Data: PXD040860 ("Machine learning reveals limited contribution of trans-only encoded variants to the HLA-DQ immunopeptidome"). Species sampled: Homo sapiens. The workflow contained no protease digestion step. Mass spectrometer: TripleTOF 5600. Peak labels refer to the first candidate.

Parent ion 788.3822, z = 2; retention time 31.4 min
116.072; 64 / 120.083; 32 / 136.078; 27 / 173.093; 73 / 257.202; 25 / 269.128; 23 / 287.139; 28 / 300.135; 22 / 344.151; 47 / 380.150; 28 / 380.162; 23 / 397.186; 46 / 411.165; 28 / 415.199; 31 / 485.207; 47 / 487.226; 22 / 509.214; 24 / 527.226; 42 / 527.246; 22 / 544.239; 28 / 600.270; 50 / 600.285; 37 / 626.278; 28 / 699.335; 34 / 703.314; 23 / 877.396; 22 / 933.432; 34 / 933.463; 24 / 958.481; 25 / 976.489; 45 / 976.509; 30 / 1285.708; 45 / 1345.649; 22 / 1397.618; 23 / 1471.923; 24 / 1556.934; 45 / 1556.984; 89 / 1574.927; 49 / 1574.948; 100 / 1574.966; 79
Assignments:
y1: 116.07
y2: 173.09
y4: 287.14
y5: 344.15
y6: 415.20
y8: 600.27
y9: 699.34
y11: 933.43
b5: 397.19
b10: 976.49
b5-NH3: 380.16
b6-NH3: 527.23
b10-H2O: 958.48
Imm-F: 120.08
Best match: GPGANFVSFVGQAGGGGP 99%
Modifications: none | Calculated monoisotopic mass: 1574.7478 Da | Precursor mass error: +1.3 ppm | Explained intensity: 38% | Bonds covered: 9 of 17 | Precursor neutral mass: 1574.750 Da | Residues the ladder does not order: G1-N5, F6-V7, S8-F9, G11-Q12